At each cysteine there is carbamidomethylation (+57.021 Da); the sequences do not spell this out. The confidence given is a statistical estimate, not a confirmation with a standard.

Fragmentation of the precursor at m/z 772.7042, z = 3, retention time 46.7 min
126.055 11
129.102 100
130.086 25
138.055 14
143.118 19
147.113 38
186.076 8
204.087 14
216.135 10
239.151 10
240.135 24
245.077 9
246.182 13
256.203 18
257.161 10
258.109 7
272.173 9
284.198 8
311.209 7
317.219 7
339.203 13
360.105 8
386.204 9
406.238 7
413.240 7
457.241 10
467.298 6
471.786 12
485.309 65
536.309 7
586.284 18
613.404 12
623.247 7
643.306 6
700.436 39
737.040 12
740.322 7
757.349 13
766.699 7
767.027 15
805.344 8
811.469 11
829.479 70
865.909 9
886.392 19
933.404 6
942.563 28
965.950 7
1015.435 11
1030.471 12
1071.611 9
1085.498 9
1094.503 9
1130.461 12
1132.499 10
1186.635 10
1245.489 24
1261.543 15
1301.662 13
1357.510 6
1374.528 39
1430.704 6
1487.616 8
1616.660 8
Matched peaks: 147.113 is y1; 246.182 is y2; 317.219 is y3; 485.309 is y5; 613.404 is y6; 700.436 is y7; 829.479 is y8; 942.563 is y9; 471.786 is y9²⁺; 1071.611 is y10; 536.309 is y10²⁺; 1186.635 is y11; 1301.662 is y12; 1430.704 is y13; 865.909 is y16²⁺; 965.950 is y18²⁺; 1030.471 is y19²⁺; 1094.503 is y20²⁺; 257.161 is b2; 386.204 is b3; 457.241 is b4; 586.284 is b5; 643.306 is b6; 757.349 is b7; 886.392 is b8; 1015.435 is b9; 1130.461 is b10; 1245.489 is b11; 623.247 is b11²⁺; 1374.528 is b12; 1487.616 is b13; 1616.660 is b14; 1085.498 is b20²⁺; 129.102 is y1-H2O; 130.086 is y1-NH3; 811.469 is y8-H2O; 406.238 is y8-H2O²⁺; 239.151 is b2-H2O; 240.135 is b2-NH3; 740.322 is b7-NH3; 1357.510 is b12-NH3; 766.699 is prec-H2O³⁺; 767.027 is prec-NH3³⁺; 216.135 is internal SK; 245.077 is internal ED; 258.109 is internal QE; 339.203 is internal PAAV; 360.105 is internal EDD
Call: KQEAEGNEEDDEIESKPAAVK
Reliability: 99%
Mods: none | Elemental formula: C95H154N26O41 | Monoisotopic mass: 2315.0765 Da | Error: +6.2 ppm | Matched intensity: 83% | Backbone bonds with an ion: 19 of 20 | Organism: Bombyx mori | Order not fixed by the main ion series: P17-A18

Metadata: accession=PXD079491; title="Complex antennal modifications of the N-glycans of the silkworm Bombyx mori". Sample organism: Bombyx mori. The protease used was trypsin. The instrument was Q Exactive HF, and the fragmentation method was HCD.